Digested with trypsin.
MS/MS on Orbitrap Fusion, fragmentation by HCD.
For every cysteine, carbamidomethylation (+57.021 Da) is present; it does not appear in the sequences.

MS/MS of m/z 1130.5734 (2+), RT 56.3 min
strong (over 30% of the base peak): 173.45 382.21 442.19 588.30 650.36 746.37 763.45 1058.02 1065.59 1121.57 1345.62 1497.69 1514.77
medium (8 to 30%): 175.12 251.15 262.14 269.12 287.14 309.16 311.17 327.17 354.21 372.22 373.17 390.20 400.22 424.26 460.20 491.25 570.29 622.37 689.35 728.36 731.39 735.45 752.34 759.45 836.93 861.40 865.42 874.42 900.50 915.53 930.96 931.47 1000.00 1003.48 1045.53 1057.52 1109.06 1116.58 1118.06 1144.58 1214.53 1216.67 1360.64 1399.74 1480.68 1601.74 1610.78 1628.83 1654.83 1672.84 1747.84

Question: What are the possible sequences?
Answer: AGASIIHLHVREDDGTPTQDK
Confidence in the match: 99%
Lower-ranked matches: none in contention

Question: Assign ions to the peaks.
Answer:
| m/z | ion |
|---|---|
| 251.15 | int(IH) |
| 262.14 | y2 |
| 269.12 | b4-H2O |
| 287.14 | b4 |
| 309.16 | int(PTQ-H2O) |
| 327.17 | int(PTQ) |
| 372.22 | a5 |
| 373.17 | y3-NH3 |
| 382.21 | b5-H2O |
| 390.20 | y3 |
| 400.22 | b5 |
| 442.19 | int(PTQD) |
| 491.25 | y4 |
| 570.29 | y5-H2O |
| 588.30 | y5 |
| 622.37 | a7 |
| 650.36 | b7 |
| 689.35 | y6 |
| 728.36 | y7-H2O |
| 735.45 | a8 |
| 746.37 | y7 |
| 763.45 | b8 |
| 836.93 | b16^2 |
| 861.40 | y8 |
| 865.42 | y15-H2O^2 |
| 874.42 | y15^2 |
| 900.50 | b9 |
| 930.96 | y16^2 |
| 931.47 | y16^2+i |
| 1000.00 | b19^2 |
| 1057.52 | b20^2 |
| 1058.02 | y19-NH3^2 |
| 1121.57 | parent-H2O^2 |
| 1360.64 | y12 |
| 1399.74 | b13 |
| 1480.68 | y13-NH3 |
| 1497.69 | y13 |
| 1514.77 | b14 |
| 1610.78 | y14 |
| 1654.83 | b16-H2O |
| 1672.84 | b16 |
| 1747.84 | y15 |